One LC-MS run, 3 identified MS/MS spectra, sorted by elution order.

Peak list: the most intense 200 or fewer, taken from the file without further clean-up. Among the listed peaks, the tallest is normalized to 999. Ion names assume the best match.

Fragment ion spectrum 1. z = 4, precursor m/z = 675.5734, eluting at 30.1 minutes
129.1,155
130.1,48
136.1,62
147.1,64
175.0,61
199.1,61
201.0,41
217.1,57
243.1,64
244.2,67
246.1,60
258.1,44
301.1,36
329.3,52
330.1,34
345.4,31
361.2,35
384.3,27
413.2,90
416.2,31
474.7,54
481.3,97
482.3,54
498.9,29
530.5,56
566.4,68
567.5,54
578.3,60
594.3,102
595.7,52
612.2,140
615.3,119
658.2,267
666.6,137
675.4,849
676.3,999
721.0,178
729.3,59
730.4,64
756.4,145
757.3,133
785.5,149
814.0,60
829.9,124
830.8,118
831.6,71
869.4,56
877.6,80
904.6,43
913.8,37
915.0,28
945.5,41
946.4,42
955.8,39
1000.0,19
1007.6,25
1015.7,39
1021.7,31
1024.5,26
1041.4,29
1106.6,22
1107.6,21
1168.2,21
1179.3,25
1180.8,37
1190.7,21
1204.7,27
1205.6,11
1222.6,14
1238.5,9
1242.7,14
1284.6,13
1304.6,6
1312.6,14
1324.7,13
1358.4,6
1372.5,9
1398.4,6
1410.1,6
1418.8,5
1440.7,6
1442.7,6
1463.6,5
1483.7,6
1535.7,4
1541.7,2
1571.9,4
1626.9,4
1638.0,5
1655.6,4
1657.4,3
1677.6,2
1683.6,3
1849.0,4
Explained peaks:
147.1: y1 +K
246.1: y2 +V
361.2: y3 +D
658.2: y6 +PSI
729.3: y7 +A
945.5: y9 +SE
730.4: y14++
301.1: b5++
1312.6: b12
1440.7: b13 +Q
721.0: b13++
481.3: b13+++
785.5: b14++ +E
1626.9: b15 +G
814.0: b15++
877.6: b16++ +Q
1021.7: b19++ +SEA
129.1: y1-H2O
1242.7: y12-NH3
217.1: a2
What it could be:
1. DESIRVTHESSAQEGQSEAPSIDVK [very strong, 99%]
Matched intensity: 24%
Residues the ladder does not order: D1-R5, V6-S11, S17-E18, P20-I22

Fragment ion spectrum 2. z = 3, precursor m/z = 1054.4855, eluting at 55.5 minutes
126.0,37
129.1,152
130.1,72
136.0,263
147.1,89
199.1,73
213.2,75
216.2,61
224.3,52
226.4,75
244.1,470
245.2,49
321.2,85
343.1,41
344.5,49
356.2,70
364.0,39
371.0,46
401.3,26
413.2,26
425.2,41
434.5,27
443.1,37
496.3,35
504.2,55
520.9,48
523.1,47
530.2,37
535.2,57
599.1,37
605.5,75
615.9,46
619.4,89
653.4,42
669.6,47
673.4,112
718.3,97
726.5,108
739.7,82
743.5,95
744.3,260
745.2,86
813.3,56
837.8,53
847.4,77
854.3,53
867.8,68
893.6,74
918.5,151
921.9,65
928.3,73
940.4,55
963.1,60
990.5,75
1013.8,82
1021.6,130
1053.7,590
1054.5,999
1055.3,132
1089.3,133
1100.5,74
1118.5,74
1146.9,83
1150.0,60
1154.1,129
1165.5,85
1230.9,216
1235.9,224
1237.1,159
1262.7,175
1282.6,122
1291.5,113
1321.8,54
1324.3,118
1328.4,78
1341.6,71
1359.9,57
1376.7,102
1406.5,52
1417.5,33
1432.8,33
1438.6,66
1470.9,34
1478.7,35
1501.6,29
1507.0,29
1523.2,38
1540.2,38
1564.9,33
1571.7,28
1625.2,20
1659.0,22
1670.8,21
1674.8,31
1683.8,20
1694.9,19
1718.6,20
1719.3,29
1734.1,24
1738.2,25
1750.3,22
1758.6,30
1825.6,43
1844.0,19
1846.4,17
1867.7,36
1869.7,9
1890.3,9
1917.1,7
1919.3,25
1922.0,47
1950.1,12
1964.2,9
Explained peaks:
504.2: y4
619.4: y5 +D
718.3: y6 +V
847.4: y7 +E
918.5: y8 +A
1118.5: y10 +SL
1262.7: y12 +GS
1376.7: y13 +N
739.7: y14++ +T
1564.9: y15 +S
1950.1: y18 +EQQ
673.4: b6
744.3: b7 +A
1341.6: b12
893.6: b16++
1100.5: y10-H2O
1674.8: y16-H2O
216.2: a2
244.1: b2 or b4++
1013.8: b19-H2O++ or b19-NH3++
745.2: b7 isotope
What it could be:
1. KDNEDAAPEELEQQSTNGSSLAEVDEVTR [very strong, 99%]
Matched intensity: 24%
Residues the ladder does not order: K1-A6, P8-L11, G18-S19, S20-L21, E26-R29

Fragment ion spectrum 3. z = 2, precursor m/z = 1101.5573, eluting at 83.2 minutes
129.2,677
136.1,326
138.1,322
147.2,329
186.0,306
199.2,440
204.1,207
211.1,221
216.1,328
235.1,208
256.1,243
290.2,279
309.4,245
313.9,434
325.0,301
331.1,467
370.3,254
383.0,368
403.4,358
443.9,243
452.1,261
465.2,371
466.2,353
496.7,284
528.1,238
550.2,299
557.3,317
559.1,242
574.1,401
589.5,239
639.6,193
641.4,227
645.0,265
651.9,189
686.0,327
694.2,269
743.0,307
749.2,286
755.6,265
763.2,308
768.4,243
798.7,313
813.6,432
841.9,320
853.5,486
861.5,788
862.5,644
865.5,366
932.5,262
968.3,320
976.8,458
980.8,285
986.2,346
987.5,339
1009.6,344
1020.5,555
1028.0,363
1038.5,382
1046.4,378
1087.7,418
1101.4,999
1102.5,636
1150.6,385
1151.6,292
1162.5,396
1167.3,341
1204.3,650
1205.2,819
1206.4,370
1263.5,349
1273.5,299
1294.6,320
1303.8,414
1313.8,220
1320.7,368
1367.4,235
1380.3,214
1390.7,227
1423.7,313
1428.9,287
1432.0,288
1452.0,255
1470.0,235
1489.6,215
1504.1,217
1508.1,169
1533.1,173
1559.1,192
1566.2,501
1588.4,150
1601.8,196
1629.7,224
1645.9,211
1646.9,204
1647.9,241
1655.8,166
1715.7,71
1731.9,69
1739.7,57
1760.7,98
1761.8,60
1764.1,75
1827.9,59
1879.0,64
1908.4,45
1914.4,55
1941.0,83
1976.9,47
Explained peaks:
290.2: y2 +DR
403.4: y3 +L
550.2: y4 +F
861.5: y7 +PTL
1150.6: y10 +SSD
1263.5: y11 +L
1320.7: y12 +G
1645.9: y15 +PNN
1760.7: y16 +D
557.3: b5
768.4: b7 +PN
651.9: y12-H2O++
865.5: b8-NH3
199.2: a2
1151.6: y10 isotope
1646.9: y15 isotope
1761.8: y16 isotope
What it could be:
1. LLSQDPNNGLSSDPTLFLDR [very strong, 99%]
Matched intensity: 16%
Residues the ladder does not order: L1-Q4, P6-N7, S11-D13, P14-L16, D19-R20

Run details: Source organism: Xenopus laevis. The sample: material: egg extract; extract: biotinylated H3.3 N-terminal tail peptide pull-down, streptavidin beads. Proteins were proteolysed with trypsin. MS instrument: Orbitrap Fusion | fragmentation: HCD. Fragment masses are of low resolution, good to about 0.5 m/z.